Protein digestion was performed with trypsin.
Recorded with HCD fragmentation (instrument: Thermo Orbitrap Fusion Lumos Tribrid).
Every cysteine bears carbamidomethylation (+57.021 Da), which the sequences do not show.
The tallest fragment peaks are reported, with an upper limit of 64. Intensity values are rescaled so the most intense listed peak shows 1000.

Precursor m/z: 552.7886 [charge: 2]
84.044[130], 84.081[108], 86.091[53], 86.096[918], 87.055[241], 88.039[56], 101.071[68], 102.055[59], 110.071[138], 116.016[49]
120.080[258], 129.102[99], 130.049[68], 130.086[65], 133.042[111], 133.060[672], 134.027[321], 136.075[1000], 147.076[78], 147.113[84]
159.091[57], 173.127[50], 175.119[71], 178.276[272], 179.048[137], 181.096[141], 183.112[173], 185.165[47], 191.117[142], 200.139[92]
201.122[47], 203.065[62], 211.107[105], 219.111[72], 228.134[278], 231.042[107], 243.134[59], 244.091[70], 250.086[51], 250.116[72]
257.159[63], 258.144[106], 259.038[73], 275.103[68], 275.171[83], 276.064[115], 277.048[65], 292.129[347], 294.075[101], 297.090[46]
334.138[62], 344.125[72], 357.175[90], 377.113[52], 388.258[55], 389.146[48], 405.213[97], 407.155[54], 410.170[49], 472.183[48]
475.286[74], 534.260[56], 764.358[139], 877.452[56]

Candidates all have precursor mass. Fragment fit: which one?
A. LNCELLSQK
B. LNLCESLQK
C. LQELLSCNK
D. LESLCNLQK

B, i.e. LNLCESLQK. A count of matched b and y ions gives 5 for A, 7 for B, 1 for C and 4 for D.

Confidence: 0.99
Assigned peaks: 84.04 -> immonium E-H2O | 84.08 -> immonium K-NH3 | 86.10 -> immonium L/I | 87.06 -> immonium N | 101.07 -> immonium Q | 102.06 -> immonium E | 129.10 -> y1-H2O+ | 130.09 -> y1-NH3+ | 133.04 -> immonium C(cam) | 147.11 -> y1+ | 200.14 -> a2+ | 211.11 -> b2-NH3+ | 228.13 -> b2+ | 257.16 -> y2-H2O+ | 258.14 -> y2-NH3+ | 275.17 -> y2+ | 377.11 -> internal CES | 388.26 -> y3+ | 475.29 -> y4+ | 764.36 -> y6+ | 877.45 -> y7+